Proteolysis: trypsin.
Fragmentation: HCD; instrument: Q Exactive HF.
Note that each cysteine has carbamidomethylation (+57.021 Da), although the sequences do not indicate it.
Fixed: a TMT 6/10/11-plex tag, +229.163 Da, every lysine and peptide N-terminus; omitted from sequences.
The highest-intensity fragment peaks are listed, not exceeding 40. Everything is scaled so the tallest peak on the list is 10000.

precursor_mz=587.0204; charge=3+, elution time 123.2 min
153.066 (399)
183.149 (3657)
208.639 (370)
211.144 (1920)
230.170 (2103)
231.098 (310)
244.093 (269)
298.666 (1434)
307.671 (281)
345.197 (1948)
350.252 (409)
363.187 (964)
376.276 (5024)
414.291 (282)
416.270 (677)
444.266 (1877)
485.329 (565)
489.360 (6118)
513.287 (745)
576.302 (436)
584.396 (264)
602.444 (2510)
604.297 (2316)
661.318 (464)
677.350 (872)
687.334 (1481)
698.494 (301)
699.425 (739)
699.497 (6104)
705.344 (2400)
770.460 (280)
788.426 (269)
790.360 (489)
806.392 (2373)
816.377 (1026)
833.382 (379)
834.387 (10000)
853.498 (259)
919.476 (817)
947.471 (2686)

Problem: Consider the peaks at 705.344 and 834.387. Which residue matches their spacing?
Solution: A residue mass of 129.043, that of glutamate (E), matches the observed gap of 129.043.

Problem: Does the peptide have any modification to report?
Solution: No reportable modification.

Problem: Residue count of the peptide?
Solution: Its length is 11 residues.

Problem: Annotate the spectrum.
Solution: [(376.276, "y1 +K"), (489.360, "y2 +I"), (602.444, "y3 +L"), (699.497, "y4 +P"), (350.252, "y4^2"), (345.197, "b1 +D"), (444.266, "b2 +V"), (604.297, "b3 +C"), (705.344, "b4 +T"), (834.387, "b5 +E"), (947.471, "b6 +L"), (687.334, "b4-H2O"), (816.377, "b5-H2O"), (416.270, "a2"), (576.302, "a3"), (677.350, "a4"), (806.392, "a5"), (919.476, "a6"), (183.149, "internal LP-CO"), (211.144, "internal LP"), (231.098, "internal TE"), (230.170, "cleaved tag")]

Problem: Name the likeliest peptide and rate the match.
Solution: DVCTELLPLIK - 99%

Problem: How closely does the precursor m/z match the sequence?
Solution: Against the calculated m/z of 587.0195, the error is +1.5 ppm.